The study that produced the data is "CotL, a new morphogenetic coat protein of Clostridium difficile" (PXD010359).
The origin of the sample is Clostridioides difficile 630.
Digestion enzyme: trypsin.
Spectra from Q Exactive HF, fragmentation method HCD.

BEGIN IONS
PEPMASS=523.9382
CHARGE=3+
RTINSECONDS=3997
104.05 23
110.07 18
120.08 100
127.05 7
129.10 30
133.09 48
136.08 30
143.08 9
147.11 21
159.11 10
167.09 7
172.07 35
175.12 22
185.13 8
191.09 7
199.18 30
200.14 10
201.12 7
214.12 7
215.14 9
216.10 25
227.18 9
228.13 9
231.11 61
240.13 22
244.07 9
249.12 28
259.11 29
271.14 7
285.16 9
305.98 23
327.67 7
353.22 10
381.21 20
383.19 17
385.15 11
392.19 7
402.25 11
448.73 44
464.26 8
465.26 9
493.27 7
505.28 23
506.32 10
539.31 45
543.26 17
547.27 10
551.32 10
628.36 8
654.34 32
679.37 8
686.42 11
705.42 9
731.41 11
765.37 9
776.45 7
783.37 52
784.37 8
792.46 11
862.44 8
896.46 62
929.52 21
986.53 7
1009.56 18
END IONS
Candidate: EFGNLLLEDHNIR
Est. probability: 99%
Mods: none
Formula: C69H108N20O22
Calculated mass: 1568.7947 Da
Error: -1.2 ppm
Share of listed intensity explained: 51%
Bonds covered: 7 of 12
Protein match: Small ribosomal subunit protein uS3 (rpsC, Q18CG5)
Organism: Clostridioides difficile
Neutral mass: 1568.793 Da
Order taken from the database: E1-L5, N11-I12
Labelled peaks: 175.12: y1 | 402.25: y3 | 539.31: y4 | 654.34: y5 | 327.67: y5++ | 783.37: y6 | 392.19: y6++ | 896.46: y7 | 448.73: y7++ | 505.28: y8++ | 765.37: y6-H2O | 383.19: y6-H2O++ | 259.11: b2-H2O | 543.26: b5-H2O | 249.12: a2 | 172.07: internal GN | 199.18: internal LL-CO | 200.14: internal NL-CO | 227.18: internal LL | 228.13: internal NL | 285.16: internal GNL | 110.07: Imm-H | 120.08: Imm-F
Likely interfering peptide: VSQVNIHIQGISFK, charge 3, m/z 523.96; its peaks: 147.11: y1 | 381.21: y3 | 551.32: y5 | 792.46: y7 | 929.52: y8